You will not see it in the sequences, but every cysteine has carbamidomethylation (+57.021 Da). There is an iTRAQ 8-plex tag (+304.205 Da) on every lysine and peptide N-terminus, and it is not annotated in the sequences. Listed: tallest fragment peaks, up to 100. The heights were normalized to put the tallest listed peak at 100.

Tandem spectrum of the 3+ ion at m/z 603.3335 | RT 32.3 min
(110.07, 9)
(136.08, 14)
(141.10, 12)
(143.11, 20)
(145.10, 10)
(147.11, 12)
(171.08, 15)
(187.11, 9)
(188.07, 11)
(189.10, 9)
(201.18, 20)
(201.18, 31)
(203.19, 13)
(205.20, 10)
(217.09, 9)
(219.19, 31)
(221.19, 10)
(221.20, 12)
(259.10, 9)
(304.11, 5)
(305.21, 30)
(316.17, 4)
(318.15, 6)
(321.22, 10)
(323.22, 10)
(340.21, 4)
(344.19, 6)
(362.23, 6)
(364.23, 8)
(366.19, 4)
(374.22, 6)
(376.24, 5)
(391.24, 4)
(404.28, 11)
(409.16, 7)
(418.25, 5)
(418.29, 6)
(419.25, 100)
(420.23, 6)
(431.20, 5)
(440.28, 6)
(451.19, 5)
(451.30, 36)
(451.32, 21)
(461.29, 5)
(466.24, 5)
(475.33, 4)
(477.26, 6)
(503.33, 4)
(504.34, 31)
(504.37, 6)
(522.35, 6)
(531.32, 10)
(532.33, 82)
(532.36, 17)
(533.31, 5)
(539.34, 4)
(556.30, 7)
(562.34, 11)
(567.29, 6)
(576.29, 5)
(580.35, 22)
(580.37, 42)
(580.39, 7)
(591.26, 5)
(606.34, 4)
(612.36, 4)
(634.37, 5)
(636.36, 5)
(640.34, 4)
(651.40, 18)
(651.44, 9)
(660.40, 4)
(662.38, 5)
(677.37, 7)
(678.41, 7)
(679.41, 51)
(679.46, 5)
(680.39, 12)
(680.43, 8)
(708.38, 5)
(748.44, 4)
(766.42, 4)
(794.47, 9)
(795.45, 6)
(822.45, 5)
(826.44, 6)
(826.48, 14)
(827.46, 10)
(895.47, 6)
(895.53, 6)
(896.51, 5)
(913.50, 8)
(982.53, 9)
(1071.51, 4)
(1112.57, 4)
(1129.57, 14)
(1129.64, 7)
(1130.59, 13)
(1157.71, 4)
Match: NLFFSTDVEK
ID confidence: 0.99
Could also be: none in contention
Molecular formula: C69[13C]14H130N18[15N]2O24
Calculated mass: 1806.9977 Da
Mass error: -10.5 ppm
Bond coverage: 8 of 9
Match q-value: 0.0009
Measured neutral mass: 1806.979 Da
Peak identities: 304.11 (internal-STD), 305.21 (tag ion), 419.25 (b_1), 451.32 (y_1), 504.34 (a_2), 532.33 (b_2), 556.30 (y_7-H2O^2), 562.34 (y_2-H2O), 580.37 (y_2), 651.40 (a_3), 662.38 (b_3-NH3), 679.41 (b_3), 826.48 (b_4), 895.47 (b_5-H2O), 913.50 (b_5), 982.53 (y_6), 1112.57 (b_7-NH3), 1129.57 (b_7)

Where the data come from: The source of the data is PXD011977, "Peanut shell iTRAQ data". The sample comes from Arachis hypogaea. Recorded for this sample: run type: fraction series; material: shell; extract: high-pH reversed-phase peptide fraction; itraq channels: mixed treatment conditions. Protein cleavage by trypsin. Instrument of acquisition: TripleTOF 5600.